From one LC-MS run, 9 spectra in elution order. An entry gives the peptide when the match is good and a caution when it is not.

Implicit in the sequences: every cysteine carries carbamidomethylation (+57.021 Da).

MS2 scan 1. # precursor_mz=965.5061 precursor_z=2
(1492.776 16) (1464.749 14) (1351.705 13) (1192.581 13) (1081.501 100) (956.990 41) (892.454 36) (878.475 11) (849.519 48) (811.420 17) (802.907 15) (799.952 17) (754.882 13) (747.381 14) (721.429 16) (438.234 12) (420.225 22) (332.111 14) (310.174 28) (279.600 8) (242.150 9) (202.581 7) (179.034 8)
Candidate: SEDLHRVEDKGLLQYK (90%)
Formula: C84H136N24O28; Matched intensity: 76%
Marked peaks:
ion	m/z
int LQ	242.150
y2	310.174
b3	332.111
y3-18	420.225
y3	438.234
y6	721.429
y13^2+	799.952
y7	849.519
b15^2+	892.454
prec-17^2+	956.990
b9	1081.501
b10-17	1192.581
b13	1492.776

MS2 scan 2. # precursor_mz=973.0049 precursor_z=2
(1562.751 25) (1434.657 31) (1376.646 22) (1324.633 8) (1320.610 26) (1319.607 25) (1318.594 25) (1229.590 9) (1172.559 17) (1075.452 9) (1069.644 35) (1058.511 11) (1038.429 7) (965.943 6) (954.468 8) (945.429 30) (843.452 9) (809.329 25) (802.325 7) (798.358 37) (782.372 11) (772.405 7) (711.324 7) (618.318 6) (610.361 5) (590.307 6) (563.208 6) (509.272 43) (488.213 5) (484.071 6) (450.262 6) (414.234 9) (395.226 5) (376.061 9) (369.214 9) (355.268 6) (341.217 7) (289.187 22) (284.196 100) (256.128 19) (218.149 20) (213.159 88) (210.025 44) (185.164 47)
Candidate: LVAVKDFNLFSSDGYAAK (99%)
Formula: C90H137N21O27; Matched intensity: 62%
Marked peaks:
ion	m/z
a2	185.164
b2	213.159
y2	218.149
b3	284.196
y3	289.187
int AVKD	414.234
y5	509.272
y7	711.324
y8	798.358
y9	945.429
y10	1058.511
y11	1172.559
y12	1319.607
y12 M+1	1320.610
y13	1434.657
y14	1562.751

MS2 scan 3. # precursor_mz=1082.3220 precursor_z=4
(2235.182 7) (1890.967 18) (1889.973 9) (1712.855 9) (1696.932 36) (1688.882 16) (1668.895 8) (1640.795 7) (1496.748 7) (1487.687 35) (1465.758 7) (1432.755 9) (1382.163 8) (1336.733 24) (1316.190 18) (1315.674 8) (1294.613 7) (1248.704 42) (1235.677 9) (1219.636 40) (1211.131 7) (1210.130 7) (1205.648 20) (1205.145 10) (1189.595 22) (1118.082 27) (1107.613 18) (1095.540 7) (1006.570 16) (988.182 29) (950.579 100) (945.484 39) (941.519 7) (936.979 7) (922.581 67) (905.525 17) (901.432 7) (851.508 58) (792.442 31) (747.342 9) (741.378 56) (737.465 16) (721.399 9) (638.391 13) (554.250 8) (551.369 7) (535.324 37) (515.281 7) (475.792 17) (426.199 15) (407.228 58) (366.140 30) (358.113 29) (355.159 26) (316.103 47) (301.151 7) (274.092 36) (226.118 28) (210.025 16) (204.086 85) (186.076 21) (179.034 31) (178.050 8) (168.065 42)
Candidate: RVPVVSVNVPGGSPFGFPEKDTGIPQEAQTQTTIAWKPYK (90%)
Formula: C198H305N51O58; Matched intensity: 48%
Marked peaks:
ion	m/z
int SVN	301.151
int PQE	355.159
y3	407.228
int PQEA	426.199
b9^2+	475.792
y4	535.324
b5	551.369
b6	638.391
y5	721.399
b7	737.465
y6	792.442
b8	851.508
y7	905.525
a9	922.581
y16-17^2+	936.979
y16^2+	945.484
b9	950.579
y8	1006.570
y9	1107.613
b24-18^2+	1210.130
y10	1235.677
b13	1248.704
y23^2+	1315.674
y11	1336.733
b17	1696.932
y16	1889.973
y16 M+1	1890.967

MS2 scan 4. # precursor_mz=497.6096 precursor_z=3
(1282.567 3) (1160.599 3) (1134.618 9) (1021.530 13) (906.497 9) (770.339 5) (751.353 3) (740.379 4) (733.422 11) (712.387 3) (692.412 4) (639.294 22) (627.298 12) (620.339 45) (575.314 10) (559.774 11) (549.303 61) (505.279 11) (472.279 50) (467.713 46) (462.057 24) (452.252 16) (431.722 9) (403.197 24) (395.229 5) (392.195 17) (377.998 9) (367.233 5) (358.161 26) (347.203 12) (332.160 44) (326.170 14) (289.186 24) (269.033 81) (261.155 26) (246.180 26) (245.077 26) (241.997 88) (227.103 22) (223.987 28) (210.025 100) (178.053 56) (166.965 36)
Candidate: IDELSSLIAPYAAK (90%)
Formula: C68H111N15O22; Matched intensity: 19%
Marked peaks:
ion	m/z
y3	289.186
b3	358.161
y4	452.252
y5	549.303
y6	620.339
b6-18	627.298
y7	733.422
b7-18	740.379

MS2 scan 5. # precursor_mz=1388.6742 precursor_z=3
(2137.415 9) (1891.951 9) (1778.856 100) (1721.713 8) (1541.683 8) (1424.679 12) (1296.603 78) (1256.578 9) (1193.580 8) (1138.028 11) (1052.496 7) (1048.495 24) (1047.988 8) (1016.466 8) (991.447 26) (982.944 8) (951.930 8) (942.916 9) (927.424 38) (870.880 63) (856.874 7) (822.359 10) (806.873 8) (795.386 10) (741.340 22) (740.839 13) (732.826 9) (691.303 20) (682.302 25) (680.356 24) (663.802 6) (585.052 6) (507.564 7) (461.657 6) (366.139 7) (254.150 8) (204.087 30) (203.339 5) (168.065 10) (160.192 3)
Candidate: YKPPPNEAFTDSSHTVMEIQLPTGVQPFQEDLNMFR (90%)
Formula: C186H279N47O58S2; Matched intensity: 40%; Protein: Complement C5 isoform X1 (c5, A0A1S3PRG9)
Marked peaks:
ion	m/z
y5	680.356
y6	795.386
b17-18^2+	942.916
b17^2+	951.930
b18^2+	1016.466
y8	1052.496
b21^2+	1193.580
y10	1296.603
y11	1424.679
y15	1778.856
y16	1891.951

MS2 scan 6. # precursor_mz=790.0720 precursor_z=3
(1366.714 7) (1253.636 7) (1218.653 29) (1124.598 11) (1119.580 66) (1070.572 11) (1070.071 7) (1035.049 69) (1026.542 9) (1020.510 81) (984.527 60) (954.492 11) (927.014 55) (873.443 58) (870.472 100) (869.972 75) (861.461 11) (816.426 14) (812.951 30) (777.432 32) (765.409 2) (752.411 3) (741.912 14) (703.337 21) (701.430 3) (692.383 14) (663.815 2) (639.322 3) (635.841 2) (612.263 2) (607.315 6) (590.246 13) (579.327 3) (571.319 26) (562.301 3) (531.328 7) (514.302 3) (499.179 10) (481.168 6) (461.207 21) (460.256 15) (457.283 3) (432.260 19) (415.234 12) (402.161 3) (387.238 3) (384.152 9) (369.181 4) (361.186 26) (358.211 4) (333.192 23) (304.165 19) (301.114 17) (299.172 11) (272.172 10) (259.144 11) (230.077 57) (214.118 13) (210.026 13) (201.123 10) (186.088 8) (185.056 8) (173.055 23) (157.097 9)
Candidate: DGGATDINAAVLEGIAMLNRNPR (99%)
Formula: C98H166N32O34S; Matched intensity: 41%; Protein: Inter-alpha-trypsin inhibitor heavy chain H3 isoform X1 (LOC106583443, A0A1S3P657)
Marked peaks:
ion	m/z
b2	173.055
int GGA	186.088
b3	230.077
y2	272.172
int INA	299.172
b4	301.114
b5-18	384.152
b5	402.161
b6-18	499.179
y10^2+	571.319
b7-18	612.263
y11^2+	635.841
y12^2+	692.383
y13^2+	741.912
y6-17	752.411
y14^2+	777.432
y15^2+	812.951
y16-17^2+	861.461
y16^2+	869.972
y16^2+ M+1	870.472
y8-17	954.492
y20^2+	1070.071
y20^2+ M+1	1070.572
y10-17	1124.598
y11-17	1253.636
y12-17	1366.714
Likely also present: GVGFVVFGLIEGNDR (2+), giving b2 157.097, b3 214.118, b4 361.186, b5 460.256, y4 461.207, y6 703.337, y7 816.426, y8 873.443, y9 1020.510, y10 1119.580, y11 1218.653

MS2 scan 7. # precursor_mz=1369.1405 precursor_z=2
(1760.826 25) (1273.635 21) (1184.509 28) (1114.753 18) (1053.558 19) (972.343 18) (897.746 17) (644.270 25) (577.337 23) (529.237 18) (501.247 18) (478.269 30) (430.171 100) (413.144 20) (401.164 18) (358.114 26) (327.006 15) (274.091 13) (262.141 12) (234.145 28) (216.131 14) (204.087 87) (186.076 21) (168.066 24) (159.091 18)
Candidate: WGADVDAYVVDTNYDEYAIVMLSK (90%)
Formula: C124H181N27O41S; Matched intensity: 51%
Marked peaks:
ion	m/z
Imm-W	159.091
y2-18	216.131
y2	234.145
int ADVD	401.164
b4	430.171
y4	478.269
a5	501.247
b5	529.237
y5	577.337
b6	644.270
y9	1053.558
y15	1760.826

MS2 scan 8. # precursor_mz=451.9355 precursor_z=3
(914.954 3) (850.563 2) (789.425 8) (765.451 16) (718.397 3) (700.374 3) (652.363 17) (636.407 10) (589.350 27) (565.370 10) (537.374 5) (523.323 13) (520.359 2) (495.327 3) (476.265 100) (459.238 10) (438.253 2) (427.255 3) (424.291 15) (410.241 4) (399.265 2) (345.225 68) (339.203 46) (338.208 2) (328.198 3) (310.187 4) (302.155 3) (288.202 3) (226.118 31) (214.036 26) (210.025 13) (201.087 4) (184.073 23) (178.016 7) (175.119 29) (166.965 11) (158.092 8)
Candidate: IPQLIAEIMGLR (99%)
Formula: C61H108N16O16S; Matched intensity: 78%; Protein: Leucine-rich repeat-containing protein DDB_G0290503 isoform X1 (LOC106569441, A0ABM3CUI0)
Marked peaks:
ion	m/z
y1-17	158.092
y1	175.119
int AE	201.087
int PQ	226.118
y2	288.202
int IMG	302.155
y3-17	328.198
b3	339.203
y3	345.225
int LIAE	427.255
y4-17	459.238
y4	476.265
int PQLIA	523.323
a5	537.374
b5	565.370
y5	589.350
b6	636.407
int PQLIAE	652.363
y6-18	700.374
y6	718.397
b7	765.451
y7	789.425

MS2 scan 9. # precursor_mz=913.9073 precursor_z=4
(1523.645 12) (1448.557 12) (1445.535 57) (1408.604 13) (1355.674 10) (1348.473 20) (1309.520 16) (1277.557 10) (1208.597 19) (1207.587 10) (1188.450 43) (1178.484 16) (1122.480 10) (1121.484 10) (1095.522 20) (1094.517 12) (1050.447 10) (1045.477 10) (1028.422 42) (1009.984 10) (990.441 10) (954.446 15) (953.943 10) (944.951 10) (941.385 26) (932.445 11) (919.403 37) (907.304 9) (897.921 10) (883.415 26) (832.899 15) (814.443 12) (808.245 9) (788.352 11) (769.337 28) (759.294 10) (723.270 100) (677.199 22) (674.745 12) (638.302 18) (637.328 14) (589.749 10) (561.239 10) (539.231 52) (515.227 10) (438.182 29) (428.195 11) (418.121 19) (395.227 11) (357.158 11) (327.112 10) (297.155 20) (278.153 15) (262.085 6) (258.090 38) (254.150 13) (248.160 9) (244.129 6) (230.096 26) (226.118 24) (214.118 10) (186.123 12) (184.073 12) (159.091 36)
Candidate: MPQASFQEMGGM(ox)VDKIVATVAPCCSGDMVTCMK (75%); else MPQASFQEM(ox)GGMVDKIVATVAPCCSGDMVTCMK (15%)
Positional isomers that this scan does not fully resolve.
Protein: Albumin 1 (alb1, P21848)
Marked peaks under the best match:
ion	m/z
int PQ	226.118
int PC-28	230.096
int DK	244.129
int PC	258.090
int TC	262.085
y2	278.153
int PQA	297.155
b3	357.158
int PCC	418.121
b4	428.195
y3	438.182
b5	515.227
y4	539.231
y5	638.302
y11^2+	674.745
int PCCSGD	677.199
y12^2+	723.270
y6	769.337
b8	919.403
y8	941.385
y9	1028.422
b9	1050.447
b21-18^2+	1095.522
y10	1188.450
y11	1348.473
y12	1445.535

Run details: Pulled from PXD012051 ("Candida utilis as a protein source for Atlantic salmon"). Organism of origin: Salmo salar. Atlantic salmon were fed a fishmeal control diet or diets with soybean meal and/or Candida utilis yeast to study distal intestine responses and plasma proteome changes. Plasma from four fish per diet (fishmeal, soybean meal, soybean meal plus 200 g/kg C. utilis, fishmeal plus 200 g/kg C. utilis) was sampled after 30 days of feeding and analysed by label-free proteomics. Conditions of this sample: material: blood plasma. enzyme=trypsin. The peptides were measured on Q Exactive.